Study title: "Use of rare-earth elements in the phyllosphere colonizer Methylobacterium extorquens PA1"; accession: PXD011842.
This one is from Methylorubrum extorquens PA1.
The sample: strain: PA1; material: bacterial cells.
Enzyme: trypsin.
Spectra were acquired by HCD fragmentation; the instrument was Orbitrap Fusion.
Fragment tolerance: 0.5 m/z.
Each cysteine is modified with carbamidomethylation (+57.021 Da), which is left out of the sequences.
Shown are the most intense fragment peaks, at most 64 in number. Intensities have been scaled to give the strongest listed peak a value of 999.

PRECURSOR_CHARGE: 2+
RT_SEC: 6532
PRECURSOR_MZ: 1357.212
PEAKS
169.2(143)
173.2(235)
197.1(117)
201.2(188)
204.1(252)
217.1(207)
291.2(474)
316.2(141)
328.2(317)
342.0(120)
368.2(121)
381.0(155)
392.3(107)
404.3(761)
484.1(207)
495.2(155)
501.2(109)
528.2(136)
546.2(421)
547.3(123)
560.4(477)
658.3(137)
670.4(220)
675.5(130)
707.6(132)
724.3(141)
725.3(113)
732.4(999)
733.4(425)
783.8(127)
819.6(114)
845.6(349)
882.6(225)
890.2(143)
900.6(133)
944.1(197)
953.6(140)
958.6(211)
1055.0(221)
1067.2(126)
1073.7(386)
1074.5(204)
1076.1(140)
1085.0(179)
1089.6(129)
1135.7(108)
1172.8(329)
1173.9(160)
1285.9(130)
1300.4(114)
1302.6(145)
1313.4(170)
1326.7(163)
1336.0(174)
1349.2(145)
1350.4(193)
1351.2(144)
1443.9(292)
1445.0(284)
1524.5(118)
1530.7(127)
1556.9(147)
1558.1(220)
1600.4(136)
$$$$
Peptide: SIEDTPVSAEQLGTIVDLIGDGVISGK, probability 99%
Formula: C117H197N29O44 | Theoretical neutral mass: 2712.4069 Da | Matched intensity: 56% | Cleavages seen: 16 of 26 | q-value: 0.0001 | Protein's organism: Methylorubrum extorquens | Observed mass: 2712.409 Da | Order not fixed by the main ion series: S1-I2, E3-T5, P6-A9, E10-Q11, G13-T14, G22-V23, G26-K27
Fragment ions:
ion	m/z
y8	732.4
y4	404.3
y6	560.4
y3	291.2
y8 M+1	733.4
b5	546.2
y11	1073.7
y9	845.6
y12	1172.8
y15	1443.9
y15 M+1	1445.0
y2	204.1
a2	173.2
b9-18	882.6
y10	958.6
b2	201.2
y12 M+1	1173.9
y16	1556.9
b7-18	724.3
y7-17	658.3
b5-18	528.2
b9	900.6
y7	675.5
y13	1285.9
b5 M+1	547.3